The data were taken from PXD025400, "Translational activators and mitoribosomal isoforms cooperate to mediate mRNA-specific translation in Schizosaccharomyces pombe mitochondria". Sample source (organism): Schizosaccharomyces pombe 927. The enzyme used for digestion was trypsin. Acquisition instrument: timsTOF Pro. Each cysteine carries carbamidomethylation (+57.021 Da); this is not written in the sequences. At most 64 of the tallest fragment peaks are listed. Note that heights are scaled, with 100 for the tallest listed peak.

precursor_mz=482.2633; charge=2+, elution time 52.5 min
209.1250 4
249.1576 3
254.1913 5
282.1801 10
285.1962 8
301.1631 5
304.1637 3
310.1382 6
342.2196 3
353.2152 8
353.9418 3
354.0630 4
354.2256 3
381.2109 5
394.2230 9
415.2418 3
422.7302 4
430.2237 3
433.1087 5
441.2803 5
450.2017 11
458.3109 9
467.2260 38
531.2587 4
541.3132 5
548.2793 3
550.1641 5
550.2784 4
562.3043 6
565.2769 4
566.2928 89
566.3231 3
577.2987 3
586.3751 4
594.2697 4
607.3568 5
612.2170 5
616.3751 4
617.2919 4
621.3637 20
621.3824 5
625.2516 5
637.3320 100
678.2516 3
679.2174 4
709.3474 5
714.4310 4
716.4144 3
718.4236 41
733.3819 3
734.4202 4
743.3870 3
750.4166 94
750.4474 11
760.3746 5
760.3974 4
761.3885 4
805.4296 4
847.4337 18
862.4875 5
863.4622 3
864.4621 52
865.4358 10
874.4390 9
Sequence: VNLAVYER (very strong)
Chemical formula: C43H70N12O13 | Theoretical neutral mass: 962.5185 Da | Mass error: -6.7 ppm | Backbone bonds with an ion: 6 of 7 | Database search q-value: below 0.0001 | Protein: C-1-tetrahydrofolate synthase, mitochondrial (ade9, O43007) | Taxon: Schizosaccharomyces pombe | Residues whose order the peaks leave open: E7-R8
Matched peaks:
209.1250 4 unknown
249.1576 3 unknown
254.1913 5 unknown
282.1801 10 unknown
285.1962 8 unknown
301.1631 5 unknown
304.1637 3 y(2)
310.1382 6 unknown
342.2196 3 unknown
353.2152 8 unknown
353.9418 3 unknown
354.0630 4 unknown
354.2256 3 unknown
381.2109 5 b(4)-NH3
394.2230 9 unknown
415.2418 3 unknown
422.7302 4 unknown
430.2237 3 unknown
433.1087 5 unknown
441.2803 5 unknown
450.2017 11 y(3)-NH3
458.3109 9 unknown
467.2260 38 y(3)
531.2587 4 unknown
541.3132 5 unknown
548.2793 3 y(4)-H2O
550.1641 5 unknown
550.2784 4 unknown
562.3043 6 unknown
565.2769 4 unknown
566.2928 89 y(4)
566.3231 3 unknown
577.2987 3 unknown
586.3751 4 unknown
594.2697 4 unknown
607.3568 5 unknown
612.2170 5 unknown
616.3751 4 unknown
617.2919 4 unknown
621.3637 20 unknown
621.3824 5 unknown
625.2516 5 unknown
637.3320 100 y(5)
678.2516 3 unknown
679.2174 4 unknown
709.3474 5 unknown
714.4310 4 unknown
716.4144 3 unknown
718.4236 41 unknown
733.3819 3 y(6)-NH3
734.4202 4 unknown
743.3870 3 unknown
750.4166 94 y(6)
750.4474 11 unknown
760.3746 5 unknown
760.3974 4 unknown
761.3885 4 unknown
805.4296 4 unknown
847.4337 18 y(7)-NH3
862.4875 5 unknown
863.4622 3 unknown
864.4621 52 y(7)
865.4358 10 unknown
874.4390 9 unknown